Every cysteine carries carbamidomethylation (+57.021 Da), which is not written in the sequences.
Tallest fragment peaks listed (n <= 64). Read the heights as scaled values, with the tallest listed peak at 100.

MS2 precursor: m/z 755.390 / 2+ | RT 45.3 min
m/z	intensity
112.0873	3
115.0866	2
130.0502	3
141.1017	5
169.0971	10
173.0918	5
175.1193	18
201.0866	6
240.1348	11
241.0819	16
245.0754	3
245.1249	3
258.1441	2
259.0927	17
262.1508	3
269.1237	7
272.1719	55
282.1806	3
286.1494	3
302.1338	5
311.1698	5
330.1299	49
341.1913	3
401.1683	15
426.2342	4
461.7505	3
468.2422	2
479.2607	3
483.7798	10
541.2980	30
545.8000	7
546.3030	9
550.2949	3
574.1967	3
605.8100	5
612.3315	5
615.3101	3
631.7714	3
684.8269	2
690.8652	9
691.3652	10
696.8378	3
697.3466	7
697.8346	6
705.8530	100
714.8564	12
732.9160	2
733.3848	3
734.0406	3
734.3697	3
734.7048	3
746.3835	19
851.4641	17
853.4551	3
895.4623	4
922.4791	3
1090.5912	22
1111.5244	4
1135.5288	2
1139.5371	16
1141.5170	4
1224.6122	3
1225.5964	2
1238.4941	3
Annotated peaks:
175.1193,y1
262.1508,y2
895.4623,y7
1111.5244,y9
1224.6122,y10
690.8652,y11^2+
286.1494,b2
615.3101,b5
1135.5288,b9
245.1249,y2-17
269.1237,b2-17
746.3835,prec-18^2+
112.0873,imm. R-17
691.3652,y11^2+ isotope
First choice: ERISEQTYQLSR [probable]
Mods: none
Formula: C63H104N20O23
Share of listed intensity explained: 15%
Cleavages seen: 7 of 11
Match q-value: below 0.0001
From protein: Syntaxin-binding protein 1 (Stxbp1, O08599)
Location: 466-477
Residues the ladder does not order: S4-E5, Q6-Q9

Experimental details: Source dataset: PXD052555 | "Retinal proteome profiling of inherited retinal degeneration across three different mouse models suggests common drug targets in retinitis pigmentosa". Source organism: Mus musculus. Conditions of this sample: material: retina; genotype: wild type; health: healthy; time: postnatal day 38; setting: dark rearing to postnatal day 28, then cyclic light rearing for 9 days; sex: female. Proteins were cut into peptides with trypsin. Spectra were acquired by HCD fragmentation; the instrument was Q Exactive.